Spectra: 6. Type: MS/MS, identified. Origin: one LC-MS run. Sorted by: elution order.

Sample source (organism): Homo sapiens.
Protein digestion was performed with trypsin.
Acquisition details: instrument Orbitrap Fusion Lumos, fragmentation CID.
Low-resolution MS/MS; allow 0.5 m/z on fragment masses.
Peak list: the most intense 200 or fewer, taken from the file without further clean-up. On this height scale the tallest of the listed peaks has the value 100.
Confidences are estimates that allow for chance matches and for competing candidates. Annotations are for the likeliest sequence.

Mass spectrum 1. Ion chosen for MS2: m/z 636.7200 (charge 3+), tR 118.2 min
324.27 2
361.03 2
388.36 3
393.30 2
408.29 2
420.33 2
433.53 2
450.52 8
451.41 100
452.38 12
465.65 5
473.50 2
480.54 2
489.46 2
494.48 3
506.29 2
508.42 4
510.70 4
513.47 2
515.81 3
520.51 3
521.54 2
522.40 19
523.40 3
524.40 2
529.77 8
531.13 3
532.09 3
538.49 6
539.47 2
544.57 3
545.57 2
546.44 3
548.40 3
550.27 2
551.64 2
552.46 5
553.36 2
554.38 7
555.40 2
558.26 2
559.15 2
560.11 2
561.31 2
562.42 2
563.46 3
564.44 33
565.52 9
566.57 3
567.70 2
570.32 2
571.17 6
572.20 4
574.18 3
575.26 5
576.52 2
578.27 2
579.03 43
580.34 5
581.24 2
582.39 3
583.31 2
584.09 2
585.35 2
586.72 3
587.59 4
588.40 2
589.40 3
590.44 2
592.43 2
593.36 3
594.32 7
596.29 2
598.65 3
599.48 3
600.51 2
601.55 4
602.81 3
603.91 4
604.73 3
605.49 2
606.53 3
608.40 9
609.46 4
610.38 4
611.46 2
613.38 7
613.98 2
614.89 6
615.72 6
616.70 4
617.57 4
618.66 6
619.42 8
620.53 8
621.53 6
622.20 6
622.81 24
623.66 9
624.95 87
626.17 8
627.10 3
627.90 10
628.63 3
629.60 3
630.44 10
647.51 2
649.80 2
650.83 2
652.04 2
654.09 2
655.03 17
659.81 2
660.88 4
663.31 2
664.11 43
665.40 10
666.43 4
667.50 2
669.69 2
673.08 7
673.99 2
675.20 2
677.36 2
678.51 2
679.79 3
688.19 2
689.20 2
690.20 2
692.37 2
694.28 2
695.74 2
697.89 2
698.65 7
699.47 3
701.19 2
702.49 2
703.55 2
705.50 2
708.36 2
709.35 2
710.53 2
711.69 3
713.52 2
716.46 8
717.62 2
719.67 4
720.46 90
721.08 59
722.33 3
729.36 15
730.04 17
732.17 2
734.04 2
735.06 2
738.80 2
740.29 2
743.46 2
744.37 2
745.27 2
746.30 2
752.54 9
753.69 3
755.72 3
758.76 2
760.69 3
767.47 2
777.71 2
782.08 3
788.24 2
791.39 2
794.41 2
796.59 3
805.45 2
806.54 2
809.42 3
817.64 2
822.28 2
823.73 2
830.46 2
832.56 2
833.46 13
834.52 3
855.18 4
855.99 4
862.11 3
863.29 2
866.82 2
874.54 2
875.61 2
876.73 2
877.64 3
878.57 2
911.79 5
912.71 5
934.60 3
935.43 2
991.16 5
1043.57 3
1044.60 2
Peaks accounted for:
- 451.41: y1 +K[TMTpro]
- 564.44: y2 +L
- 665.40: y3 +T
- 752.54: y4 +S
- 833.46: b5
- 1043.57: b7 +PL
- 522.40: b7++
- 579.03: b8++ +L
- 622.81: b9++ +S
- 729.36: b11++ +TL
- 664.11: b10-H2O++
- 720.46: b11-H2O++
- 452.38: y1 isotope
- 565.52: y2 isotope
- 666.43: y3 isotope
- 753.69: y4 isotope
- 834.52: b5 isotope
- 1044.60: b7 isotope
Assignment: [TMTpro]-GVDWAPLLSTLK[TMTpro], very strong
Theoretical neutral mass: 1907.1377 Da
Mass error: +0.2 ppm
Protein's organism: Homo sapiens
Observed mass: 1907.138 Da

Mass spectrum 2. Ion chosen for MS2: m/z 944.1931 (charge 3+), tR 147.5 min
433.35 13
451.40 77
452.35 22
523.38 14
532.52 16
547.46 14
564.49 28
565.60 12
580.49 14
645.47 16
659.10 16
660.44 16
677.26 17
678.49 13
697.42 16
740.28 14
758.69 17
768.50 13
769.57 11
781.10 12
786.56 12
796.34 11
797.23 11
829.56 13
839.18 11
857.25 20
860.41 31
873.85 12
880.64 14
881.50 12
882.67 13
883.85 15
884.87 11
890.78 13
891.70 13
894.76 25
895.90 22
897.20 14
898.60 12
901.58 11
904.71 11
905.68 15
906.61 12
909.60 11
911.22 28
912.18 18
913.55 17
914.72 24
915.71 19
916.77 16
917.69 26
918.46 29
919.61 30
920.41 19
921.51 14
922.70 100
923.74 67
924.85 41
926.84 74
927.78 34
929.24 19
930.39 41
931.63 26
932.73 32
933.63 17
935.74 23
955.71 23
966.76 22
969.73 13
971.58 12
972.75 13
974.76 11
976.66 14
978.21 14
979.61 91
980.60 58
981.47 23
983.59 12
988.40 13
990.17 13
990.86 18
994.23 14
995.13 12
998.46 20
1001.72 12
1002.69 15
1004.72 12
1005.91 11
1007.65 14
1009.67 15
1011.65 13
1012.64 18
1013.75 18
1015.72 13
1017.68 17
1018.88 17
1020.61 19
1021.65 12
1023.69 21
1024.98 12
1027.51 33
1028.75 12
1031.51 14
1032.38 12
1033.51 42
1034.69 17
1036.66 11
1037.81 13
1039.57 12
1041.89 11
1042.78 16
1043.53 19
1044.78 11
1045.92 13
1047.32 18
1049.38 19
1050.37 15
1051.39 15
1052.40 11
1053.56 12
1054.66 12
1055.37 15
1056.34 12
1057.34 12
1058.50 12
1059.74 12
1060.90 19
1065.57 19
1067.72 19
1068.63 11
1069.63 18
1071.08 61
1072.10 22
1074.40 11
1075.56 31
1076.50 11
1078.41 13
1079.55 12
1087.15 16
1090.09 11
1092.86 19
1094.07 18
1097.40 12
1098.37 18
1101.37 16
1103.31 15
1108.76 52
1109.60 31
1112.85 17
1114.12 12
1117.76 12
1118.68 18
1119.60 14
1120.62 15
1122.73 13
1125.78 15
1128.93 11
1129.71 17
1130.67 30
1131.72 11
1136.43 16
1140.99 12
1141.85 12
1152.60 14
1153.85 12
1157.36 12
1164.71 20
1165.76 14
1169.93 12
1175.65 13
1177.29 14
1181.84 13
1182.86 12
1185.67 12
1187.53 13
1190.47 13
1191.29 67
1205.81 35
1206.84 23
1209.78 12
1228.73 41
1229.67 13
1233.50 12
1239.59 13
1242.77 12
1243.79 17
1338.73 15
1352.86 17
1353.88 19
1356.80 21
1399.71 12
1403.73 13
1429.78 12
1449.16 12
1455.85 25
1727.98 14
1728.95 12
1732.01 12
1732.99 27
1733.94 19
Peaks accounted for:
- 451.40: y1 +K[TMTpro]
- 564.49: y2 +L
- 922.70: y5 +PFN
- 1164.71: y7 +NQ
- 926.84: y12++
- 523.38: b2 +[TMTpro]-FA
- 880.64: b5 +PM[Oxidation]L
- 979.61: b6 +V
- 1352.86: b9 +PYI
- 565.60: y2 isotope
- 923.74: y5 isotope
- 980.60: b6 isotope
- 1165.76: y7 isotope
Assignment: [TMTpro]-FAPM[Oxidation]LVPYIWQNQPFNLK[TMTpro], strong
Theoretical neutral mass: 2829.5537 Da
Mass error: +1.3 ppm
Protein's organism: Homo sapiens
Observed mass: 2829.557 Da

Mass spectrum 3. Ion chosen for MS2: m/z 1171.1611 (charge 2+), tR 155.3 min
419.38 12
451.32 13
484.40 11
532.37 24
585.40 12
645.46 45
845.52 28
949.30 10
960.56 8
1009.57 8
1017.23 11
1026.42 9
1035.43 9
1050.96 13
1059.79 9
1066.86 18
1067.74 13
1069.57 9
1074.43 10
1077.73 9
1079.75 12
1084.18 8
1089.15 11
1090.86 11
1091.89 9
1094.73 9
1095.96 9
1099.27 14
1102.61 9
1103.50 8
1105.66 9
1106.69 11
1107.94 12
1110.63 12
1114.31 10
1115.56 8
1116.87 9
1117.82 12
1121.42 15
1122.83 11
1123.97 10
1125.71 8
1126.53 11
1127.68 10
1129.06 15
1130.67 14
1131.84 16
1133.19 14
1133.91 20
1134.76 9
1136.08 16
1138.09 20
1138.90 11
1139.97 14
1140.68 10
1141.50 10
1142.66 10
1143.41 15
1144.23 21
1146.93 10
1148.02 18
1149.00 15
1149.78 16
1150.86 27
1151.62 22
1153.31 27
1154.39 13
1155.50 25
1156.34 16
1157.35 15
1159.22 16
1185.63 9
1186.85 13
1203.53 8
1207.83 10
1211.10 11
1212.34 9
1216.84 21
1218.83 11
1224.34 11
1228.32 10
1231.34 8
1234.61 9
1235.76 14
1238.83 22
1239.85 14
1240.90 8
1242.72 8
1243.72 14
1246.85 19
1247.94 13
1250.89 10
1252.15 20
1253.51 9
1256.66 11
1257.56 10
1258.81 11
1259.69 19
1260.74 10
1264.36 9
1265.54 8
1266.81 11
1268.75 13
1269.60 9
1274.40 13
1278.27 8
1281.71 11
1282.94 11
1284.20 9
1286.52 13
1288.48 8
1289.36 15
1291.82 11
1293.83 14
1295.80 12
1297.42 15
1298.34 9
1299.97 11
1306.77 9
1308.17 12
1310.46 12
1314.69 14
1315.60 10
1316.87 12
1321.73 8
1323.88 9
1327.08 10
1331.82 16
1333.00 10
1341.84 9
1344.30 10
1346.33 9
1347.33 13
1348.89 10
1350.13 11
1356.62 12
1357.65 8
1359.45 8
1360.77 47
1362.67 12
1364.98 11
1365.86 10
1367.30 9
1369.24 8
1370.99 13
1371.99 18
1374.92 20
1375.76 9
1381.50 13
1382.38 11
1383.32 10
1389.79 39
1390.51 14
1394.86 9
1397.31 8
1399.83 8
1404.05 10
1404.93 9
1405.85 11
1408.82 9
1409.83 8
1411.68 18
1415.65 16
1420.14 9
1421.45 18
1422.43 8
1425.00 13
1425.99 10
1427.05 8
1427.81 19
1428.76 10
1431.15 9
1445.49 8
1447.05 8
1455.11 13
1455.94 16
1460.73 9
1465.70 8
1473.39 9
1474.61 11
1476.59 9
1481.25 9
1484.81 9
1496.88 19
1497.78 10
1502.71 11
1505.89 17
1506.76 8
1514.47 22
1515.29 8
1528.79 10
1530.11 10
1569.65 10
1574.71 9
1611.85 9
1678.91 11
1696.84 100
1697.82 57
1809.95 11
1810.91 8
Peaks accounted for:
- 845.52: y7
- 960.56: y8 +D
- 1314.69: y11 +QLI
- 1427.81: y12 +L
- 1528.79: y13 +T
- 1696.84: y15 +PA
- 1809.95: y16 +L
- 419.38: b1 +[TMTpro]-N
- 532.37: b2 +L
- 645.46: b3 +L
- 1268.75: b9
- 1496.88: b11 +ID
- 1009.57: b7-H2O
- 1269.60: b9 isotope
- 1315.60: y11 isotope
- 1428.76: y12 isotope
- 1497.78: b11 isotope
- 1697.82: y15 isotope
- 1810.91: y16 isotope
Assignment: [TMTpro]-NLLPATLQLIDTYASFTR, very strong
Theoretical neutral mass: 2340.3014 Da
Mass error: +2.7 ppm
Protein's organism: Homo sapiens
Observed mass: 2340.308 Da

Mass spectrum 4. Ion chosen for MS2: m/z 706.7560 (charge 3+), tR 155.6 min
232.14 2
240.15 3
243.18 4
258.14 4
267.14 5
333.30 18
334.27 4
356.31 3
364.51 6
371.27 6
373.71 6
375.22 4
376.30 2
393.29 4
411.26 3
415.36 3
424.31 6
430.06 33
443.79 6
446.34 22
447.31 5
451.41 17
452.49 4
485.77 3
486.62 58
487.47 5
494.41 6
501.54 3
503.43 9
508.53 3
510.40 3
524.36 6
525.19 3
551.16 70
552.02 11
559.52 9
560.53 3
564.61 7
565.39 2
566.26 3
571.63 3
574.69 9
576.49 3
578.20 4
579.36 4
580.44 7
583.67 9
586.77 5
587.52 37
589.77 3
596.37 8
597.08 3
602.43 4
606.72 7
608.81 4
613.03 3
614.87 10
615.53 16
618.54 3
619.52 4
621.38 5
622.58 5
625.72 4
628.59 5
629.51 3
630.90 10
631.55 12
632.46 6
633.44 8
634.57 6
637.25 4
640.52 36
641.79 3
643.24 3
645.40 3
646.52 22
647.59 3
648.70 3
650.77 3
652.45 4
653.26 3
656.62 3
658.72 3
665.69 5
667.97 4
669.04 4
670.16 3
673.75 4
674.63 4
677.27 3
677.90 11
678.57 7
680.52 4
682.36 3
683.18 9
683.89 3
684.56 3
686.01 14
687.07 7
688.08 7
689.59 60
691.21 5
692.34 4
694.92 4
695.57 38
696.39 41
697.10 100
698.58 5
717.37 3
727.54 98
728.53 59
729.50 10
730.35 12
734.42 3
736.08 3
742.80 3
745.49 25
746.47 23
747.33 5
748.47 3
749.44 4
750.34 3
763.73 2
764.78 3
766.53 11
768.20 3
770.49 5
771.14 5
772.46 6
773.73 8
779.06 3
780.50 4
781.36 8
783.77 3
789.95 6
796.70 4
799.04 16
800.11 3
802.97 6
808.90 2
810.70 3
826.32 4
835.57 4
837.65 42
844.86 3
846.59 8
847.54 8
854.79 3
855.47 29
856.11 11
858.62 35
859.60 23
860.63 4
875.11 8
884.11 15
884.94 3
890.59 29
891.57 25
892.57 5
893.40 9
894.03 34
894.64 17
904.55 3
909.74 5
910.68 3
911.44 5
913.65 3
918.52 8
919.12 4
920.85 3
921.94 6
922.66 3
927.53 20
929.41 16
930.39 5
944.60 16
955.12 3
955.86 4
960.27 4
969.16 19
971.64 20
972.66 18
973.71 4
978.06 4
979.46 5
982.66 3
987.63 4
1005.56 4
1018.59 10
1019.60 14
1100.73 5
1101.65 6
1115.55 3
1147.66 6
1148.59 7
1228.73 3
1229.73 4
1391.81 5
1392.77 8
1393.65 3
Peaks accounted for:
- 232.14: y2 +GR
- 333.30: y3 +T
- 446.34: y4 +I
- 559.52: y5 +L
- 727.54: y7 +PA
- 890.59: y8 +Y
- 1018.59: y9 +Q
- 1147.66: y10 +E
- 574.69: y10++
- 630.90: y11++ +L
- 745.49: b4
- 858.62: b5 +L
- 430.06: b5++
- 971.64: b6 +L
- 486.62: b6++
- 1100.73: b7 +E
- 1228.73: b8 +Q
- 614.87: b8++
- 1391.81: b9 +Y
- 696.39: b9++
- 894.03: b13++
- 447.31: y4 isotope
- 560.53: y5 isotope
- 728.53: y7 isotope
- 859.60: b5 isotope
Assignment: [TMTpro]-VLDILLEQYPALITGR, very strong
Theoretical neutral mass: 2117.2421 Da
Mass error: +1.9 ppm
Protein's organism: Homo sapiens
Observed mass: 2117.246 Da

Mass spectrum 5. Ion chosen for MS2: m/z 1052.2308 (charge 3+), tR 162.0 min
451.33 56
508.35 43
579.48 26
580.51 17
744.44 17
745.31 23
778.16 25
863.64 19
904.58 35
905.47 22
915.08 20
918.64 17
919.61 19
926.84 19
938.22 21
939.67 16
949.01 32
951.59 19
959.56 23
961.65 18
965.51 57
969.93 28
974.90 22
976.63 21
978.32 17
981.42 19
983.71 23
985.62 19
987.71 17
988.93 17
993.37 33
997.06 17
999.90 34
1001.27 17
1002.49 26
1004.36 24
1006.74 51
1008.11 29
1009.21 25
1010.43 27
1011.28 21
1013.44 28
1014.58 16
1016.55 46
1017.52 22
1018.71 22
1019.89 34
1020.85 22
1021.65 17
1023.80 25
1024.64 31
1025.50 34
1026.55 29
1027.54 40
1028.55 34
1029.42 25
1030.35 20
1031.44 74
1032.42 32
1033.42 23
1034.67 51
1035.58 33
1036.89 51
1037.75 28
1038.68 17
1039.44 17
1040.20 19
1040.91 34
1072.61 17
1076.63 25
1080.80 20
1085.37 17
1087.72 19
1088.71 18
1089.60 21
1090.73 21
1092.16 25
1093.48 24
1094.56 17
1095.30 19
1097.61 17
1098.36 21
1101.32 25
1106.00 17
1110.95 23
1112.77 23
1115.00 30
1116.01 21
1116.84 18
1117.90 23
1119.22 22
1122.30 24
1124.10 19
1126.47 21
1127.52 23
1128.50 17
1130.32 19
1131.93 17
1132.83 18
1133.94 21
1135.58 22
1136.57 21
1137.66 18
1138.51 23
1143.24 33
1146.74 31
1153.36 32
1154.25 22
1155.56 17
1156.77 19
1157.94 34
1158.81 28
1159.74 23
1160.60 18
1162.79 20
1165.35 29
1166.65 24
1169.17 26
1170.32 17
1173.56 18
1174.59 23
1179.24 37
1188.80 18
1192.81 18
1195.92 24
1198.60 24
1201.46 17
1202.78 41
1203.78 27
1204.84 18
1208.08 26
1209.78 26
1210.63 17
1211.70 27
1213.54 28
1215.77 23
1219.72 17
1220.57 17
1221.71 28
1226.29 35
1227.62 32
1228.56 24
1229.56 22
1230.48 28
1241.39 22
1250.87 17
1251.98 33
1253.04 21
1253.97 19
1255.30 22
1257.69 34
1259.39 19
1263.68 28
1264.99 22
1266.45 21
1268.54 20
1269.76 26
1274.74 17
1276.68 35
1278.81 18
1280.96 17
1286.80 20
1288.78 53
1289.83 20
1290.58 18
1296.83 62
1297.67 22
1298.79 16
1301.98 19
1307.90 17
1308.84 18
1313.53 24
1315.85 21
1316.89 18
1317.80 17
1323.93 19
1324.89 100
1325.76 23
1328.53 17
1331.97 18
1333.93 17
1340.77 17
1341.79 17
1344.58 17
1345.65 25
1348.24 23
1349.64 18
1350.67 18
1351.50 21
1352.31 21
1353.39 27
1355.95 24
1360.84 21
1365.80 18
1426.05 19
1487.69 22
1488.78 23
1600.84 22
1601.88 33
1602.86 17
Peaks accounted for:
- 451.33: y1 +K[TMTpro]
- 508.35: y2 +G
- 579.48: y3 +A
- 1097.61: y7
- 919.61: y14++
- 904.58: b5
- 961.65: b6 +G
- 1089.60: b7 +Q
- 1202.78: b8 +I
- 744.44: b11++ +DGL
- 1600.84: b12 +I
- 965.51: b15++ +SQL
- 1288.78: b20++
- 1072.61: b7-NH3
- 905.47: b5 isotope
- 1203.78: b8 isotope
Assignment: [TMTpro]-VQQMIGQIDGLISQLEM[Oxidation]DQQAGK[TMTpro], strong
Theoretical neutral mass: 3153.6659 Da
Mass error: +1.5 ppm
Protein's organism: Homo sapiens
Observed mass: 3153.671 Da

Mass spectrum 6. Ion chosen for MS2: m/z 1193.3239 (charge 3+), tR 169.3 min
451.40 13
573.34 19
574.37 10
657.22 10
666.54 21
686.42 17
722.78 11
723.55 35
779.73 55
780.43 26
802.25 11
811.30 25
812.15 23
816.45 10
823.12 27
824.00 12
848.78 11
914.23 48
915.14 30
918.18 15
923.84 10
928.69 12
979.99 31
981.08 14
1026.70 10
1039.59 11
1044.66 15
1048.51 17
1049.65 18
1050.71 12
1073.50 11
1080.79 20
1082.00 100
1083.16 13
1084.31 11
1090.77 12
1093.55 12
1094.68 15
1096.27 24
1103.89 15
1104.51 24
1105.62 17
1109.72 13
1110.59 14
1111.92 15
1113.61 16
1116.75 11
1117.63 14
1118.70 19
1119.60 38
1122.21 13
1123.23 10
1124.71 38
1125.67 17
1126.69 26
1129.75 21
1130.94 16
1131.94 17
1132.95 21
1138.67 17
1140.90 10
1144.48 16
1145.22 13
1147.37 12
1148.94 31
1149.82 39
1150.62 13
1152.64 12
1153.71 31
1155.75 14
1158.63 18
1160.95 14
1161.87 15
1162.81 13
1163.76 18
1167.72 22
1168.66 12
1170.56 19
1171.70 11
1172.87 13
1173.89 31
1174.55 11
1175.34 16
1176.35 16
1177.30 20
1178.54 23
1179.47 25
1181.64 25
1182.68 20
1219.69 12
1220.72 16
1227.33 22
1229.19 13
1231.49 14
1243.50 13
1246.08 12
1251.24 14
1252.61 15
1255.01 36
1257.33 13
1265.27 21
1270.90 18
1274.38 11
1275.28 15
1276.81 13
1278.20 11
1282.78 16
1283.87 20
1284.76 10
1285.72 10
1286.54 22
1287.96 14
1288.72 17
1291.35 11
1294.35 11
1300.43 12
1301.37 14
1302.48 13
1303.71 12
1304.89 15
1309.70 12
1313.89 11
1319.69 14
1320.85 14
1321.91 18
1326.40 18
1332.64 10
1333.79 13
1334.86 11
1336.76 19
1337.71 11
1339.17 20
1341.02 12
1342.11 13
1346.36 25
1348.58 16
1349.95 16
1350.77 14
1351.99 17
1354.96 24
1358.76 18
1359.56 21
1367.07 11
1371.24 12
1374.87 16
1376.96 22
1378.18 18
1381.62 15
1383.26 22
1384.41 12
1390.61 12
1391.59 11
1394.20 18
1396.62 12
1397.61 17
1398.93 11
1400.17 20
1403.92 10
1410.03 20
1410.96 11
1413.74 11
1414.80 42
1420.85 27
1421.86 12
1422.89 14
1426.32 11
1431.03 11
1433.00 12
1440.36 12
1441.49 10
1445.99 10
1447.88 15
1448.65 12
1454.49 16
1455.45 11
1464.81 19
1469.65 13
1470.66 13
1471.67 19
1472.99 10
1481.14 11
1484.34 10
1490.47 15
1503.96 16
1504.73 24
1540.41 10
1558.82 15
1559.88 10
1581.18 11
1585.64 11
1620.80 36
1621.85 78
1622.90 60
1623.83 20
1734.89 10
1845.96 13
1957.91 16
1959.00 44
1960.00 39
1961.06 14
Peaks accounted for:
- 573.34: y5
- 686.42: y6 +L
- 1124.71: y10
- 1181.64: y11 +G
- 1282.78: y12 +T
- 1620.80: y15 +PQL
- 1346.36: y25++
- 1374.87: y26++ +G
- 1957.91: b16
- 979.99: b16++
- 1148.94: b19++ +PQL
- 914.23: b15-H2O++
- 1125.67: y10 isotope
- 1182.68: y11 isotope
Assignment: [TMTpro]-VAPEEGSDLELLSSLLPQLTGPVLELPEATR, strong
Theoretical neutral mass: 3576.9463 Da
Mass error: +1.0 ppm
Observed mass: 3576.950 Da